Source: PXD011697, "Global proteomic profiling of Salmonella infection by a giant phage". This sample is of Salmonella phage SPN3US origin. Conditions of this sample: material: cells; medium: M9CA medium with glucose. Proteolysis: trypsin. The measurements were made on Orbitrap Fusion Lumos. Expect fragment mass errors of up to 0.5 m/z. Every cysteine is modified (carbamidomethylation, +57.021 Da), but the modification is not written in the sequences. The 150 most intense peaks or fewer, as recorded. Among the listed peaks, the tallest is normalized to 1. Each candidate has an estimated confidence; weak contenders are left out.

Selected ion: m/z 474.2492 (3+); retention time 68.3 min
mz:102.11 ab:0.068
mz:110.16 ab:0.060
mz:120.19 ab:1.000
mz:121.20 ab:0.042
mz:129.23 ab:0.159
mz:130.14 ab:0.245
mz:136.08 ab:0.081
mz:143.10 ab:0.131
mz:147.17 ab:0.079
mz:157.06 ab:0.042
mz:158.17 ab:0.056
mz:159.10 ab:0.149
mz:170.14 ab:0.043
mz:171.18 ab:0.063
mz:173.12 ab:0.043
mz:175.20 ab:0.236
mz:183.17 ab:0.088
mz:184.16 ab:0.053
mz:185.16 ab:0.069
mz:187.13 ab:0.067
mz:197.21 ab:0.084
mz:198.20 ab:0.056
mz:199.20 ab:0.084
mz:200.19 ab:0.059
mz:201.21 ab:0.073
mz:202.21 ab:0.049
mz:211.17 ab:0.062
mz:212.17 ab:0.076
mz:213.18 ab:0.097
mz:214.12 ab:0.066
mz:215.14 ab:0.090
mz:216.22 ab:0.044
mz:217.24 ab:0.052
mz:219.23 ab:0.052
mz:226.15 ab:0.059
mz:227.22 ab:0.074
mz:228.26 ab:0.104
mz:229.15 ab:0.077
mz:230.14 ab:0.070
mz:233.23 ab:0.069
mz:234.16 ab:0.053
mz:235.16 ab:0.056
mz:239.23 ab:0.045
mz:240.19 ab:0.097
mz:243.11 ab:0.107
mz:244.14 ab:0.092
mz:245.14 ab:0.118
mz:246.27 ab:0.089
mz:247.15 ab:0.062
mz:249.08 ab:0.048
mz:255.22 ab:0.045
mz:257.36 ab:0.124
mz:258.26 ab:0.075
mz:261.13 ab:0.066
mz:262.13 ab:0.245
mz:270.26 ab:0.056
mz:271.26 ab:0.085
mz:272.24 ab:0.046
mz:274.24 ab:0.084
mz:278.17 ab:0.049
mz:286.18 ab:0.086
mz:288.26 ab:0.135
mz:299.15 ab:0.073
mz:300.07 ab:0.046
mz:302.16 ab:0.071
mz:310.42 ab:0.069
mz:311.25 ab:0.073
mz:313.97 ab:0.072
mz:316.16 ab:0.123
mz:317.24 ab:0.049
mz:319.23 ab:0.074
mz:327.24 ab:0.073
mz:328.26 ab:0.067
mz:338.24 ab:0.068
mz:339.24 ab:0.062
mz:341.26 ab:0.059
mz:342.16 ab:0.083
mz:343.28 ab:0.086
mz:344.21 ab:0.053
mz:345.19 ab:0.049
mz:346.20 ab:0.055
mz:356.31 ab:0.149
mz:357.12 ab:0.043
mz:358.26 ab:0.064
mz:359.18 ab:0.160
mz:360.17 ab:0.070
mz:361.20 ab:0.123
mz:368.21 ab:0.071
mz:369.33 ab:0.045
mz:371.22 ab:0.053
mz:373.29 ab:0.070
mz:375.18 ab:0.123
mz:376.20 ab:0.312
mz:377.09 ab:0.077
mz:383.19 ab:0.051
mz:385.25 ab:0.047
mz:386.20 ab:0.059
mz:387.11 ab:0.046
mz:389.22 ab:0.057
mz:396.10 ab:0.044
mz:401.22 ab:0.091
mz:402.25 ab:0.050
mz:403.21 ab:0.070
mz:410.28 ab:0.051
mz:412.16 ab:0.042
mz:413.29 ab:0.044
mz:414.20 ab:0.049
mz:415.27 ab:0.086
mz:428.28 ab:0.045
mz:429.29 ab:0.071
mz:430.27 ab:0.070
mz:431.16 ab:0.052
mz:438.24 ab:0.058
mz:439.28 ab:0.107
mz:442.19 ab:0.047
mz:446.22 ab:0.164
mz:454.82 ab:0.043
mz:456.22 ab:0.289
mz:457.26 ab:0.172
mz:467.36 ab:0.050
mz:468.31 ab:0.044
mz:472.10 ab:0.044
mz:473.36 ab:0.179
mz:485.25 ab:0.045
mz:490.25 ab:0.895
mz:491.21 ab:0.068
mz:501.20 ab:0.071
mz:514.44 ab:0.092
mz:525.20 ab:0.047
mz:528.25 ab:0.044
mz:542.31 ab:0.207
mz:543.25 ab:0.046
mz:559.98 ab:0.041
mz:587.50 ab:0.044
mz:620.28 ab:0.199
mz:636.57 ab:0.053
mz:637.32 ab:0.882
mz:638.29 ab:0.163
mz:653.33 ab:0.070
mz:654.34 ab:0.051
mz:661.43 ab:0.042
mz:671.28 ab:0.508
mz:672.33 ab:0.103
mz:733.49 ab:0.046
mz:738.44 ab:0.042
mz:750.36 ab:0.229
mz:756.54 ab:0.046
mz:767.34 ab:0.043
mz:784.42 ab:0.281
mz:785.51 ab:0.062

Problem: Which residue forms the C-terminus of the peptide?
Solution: R, that is, arginine.

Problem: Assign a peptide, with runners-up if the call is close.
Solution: KQVWELFNNSR
Confidence: almost certain
Also possible: nothing close

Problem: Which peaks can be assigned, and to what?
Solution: F immonium (120.19), b2^2 (129.23), W immonium (159.10), y1 (175.20), y2-NH3 (245.14), y2 (262.13), b3 (356.31), b3 isotope (357.12), y3-NH3 (359.18), y3 (376.20), y3 isotope (377.09), y4 (490.25), y4 isotope (491.21), b4 (542.31), b4 isotope (543.25), y5 (637.32), y5 isotope (638.29), b5 (671.28), b5 isotope (672.33), y6 (750.36), b6 (784.42), b6 isotope (785.51)

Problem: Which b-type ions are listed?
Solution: b2, b3, b4, b5 and b6.

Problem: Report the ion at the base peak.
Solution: The ion F immonium gives the peak at m/z 120.19; it corresponds to the immonium ion of phenylalanine.

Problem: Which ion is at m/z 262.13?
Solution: m/z 262.13, ion y2, the last 2 residues (SR), charge 1+.

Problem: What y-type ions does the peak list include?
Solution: y1, y2, y3, y4, y5 and y6.